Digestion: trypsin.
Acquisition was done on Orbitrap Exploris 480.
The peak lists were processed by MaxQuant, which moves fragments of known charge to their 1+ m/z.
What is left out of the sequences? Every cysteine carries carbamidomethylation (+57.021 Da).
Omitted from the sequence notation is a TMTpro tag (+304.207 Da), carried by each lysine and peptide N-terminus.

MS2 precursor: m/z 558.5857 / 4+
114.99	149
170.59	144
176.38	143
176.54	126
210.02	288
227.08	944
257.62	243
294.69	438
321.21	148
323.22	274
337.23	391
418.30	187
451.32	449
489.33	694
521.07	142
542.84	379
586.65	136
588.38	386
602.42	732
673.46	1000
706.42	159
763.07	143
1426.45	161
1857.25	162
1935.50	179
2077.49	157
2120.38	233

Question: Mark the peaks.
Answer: y2++ = 294.69 | b1 = 418.30 | y1 = 451.32 | b2 = 489.33 | y8++ = 542.84 | y2 = 588.38 | b3 = 602.42 | b4 = 673.46 | y11++ = 706.42

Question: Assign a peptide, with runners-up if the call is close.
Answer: LAIAM(+15.99)AQQGGIGIVHK
Estimated confidence: almost certain, 99%

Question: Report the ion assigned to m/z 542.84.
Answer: The peak at m/z 542.84 belongs to y8++, i.e. the last 8 residues (GGIGIVHK), charge 2+.

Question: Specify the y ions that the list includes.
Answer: y1, y2, y8 and y11.

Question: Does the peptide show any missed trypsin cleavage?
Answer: No missed cleavages.

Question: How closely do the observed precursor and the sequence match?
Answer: The calculated m/z equals 558.5852; accordingly, the error equals +0.9 ppm.